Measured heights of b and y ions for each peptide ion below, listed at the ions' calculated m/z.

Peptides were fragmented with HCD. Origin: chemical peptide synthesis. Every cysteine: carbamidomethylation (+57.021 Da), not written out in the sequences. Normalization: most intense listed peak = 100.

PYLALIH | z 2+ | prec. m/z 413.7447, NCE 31
156.077 100 y1
261.123 26 b2
269.161 33 y2
374.207 11 b3
382.245 7 y3
445.245 14 b4
453.282 11 y4
558.329 4 b5
566.366 17 y5
729.429 12 y6

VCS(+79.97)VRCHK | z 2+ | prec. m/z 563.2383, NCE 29
147.113 100 y1
260.106 48 b2
284.172 16 y2
427.105 21 b3
433.689 30 y6++
444.202 31 y3
513.704 42 y7++
600.303 60 y4
699.372 98 y5
866.370 49 y6
979.364 39 b7

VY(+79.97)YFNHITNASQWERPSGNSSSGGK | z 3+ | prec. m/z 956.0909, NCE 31
147.113 18 y1
204.134 21 y2
261.156 27 y3
343.105 82 b2
348.188 24 y4
435.220 10 y5
439.204 3 y10++
506.169 60 b3
517.255 11 y11++
522.252 10 y6
616.760 2 b9++
636.295 6 y7
652.279 4 b10++
653.237 16 b4
674.816 10 y13++
693.316 6 y8
738.845 5 y14++
767.280 11 b5
780.348 6 y9
782.361 29 y15++
817.880 16 y16++
874.901 19 y17++
877.401 35 y10
904.339 37 b6
925.425 100 y18++
981.967 57 y19++
995.436 9 b15++
1017.423 24 b7
1033.502 12 y11
1050.496 54 y20++
1107.518 24 y21++
1118.471 4 b8
1162.545 6 y12
1173.010 8 b19++
1181.052 12 y22++
1216.526 4 b20++
1232.514 4 b9
1262.584 8 y23++
1303.551 9 b10
1348.624 8 y13
1360.580 5 b24++
1563.715 4 y15

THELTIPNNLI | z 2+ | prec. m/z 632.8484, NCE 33
132.102 24 y1
239.114 44 b2
245.186 31 y2
368.156 37 b3
481.241 23 b4
510.759 15 b9++
570.325 52 y5
582.288 55 b5
695.372 100 b6
906.468 21 b8
1020.511 31 b9